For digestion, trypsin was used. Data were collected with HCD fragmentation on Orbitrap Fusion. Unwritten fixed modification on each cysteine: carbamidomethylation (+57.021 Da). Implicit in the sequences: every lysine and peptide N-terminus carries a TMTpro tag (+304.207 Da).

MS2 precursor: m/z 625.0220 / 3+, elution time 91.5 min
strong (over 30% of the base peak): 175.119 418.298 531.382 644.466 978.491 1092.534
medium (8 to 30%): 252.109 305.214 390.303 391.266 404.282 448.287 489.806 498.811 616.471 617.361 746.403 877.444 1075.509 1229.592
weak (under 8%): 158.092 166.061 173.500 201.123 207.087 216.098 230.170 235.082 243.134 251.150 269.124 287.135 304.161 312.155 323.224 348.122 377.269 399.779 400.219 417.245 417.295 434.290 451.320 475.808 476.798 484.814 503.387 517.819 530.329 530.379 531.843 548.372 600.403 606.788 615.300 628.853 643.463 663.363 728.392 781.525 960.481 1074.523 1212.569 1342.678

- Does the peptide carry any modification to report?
  None.

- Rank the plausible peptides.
  1) IILHNTMESLLER (99%)

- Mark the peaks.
  175.12 = y1, 304.16 = y2, 417.25 = y3, 530.33 = y4, 617.36 = y5, 746.40 = y6, 877.44 = y7, 978.49 = y8, 1092.53 = y9, 1229.59 = y10, 615.30 = y10++, 1342.68 = y11, 418.30 = b1, 531.38 = b2, 644.47 = b3, 781.53 = b4, 391.27 = b4++, 448.29 = b5++, 498.81 = b6++, 628.85 = b8++, 158.09 = y1-NH3, 287.14 = y2-NH3, 400.22 = y3-NH3, 960.48 = y8-H2O, 1074.52 = y9-H2O, 1075.51 = y9-NH3, 1212.57 = y10-NH3, 606.79 = y10-NH3++, 489.81 = b6-H2O++, 663.36 = b9-H2O++, 390.30 = a1, 503.39 = a2, 616.47 = a3, 201.12 = internal SL, 216.10 = internal NT, 243.13 = internal LE, 251.15 = internal LH, 252.11 = internal HN, 348.12 = internal MES, 305.21 = cleaved tag

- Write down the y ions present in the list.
  y1, y2, y3, y4, y5, y6, y7, y8, y9, y10 and y11.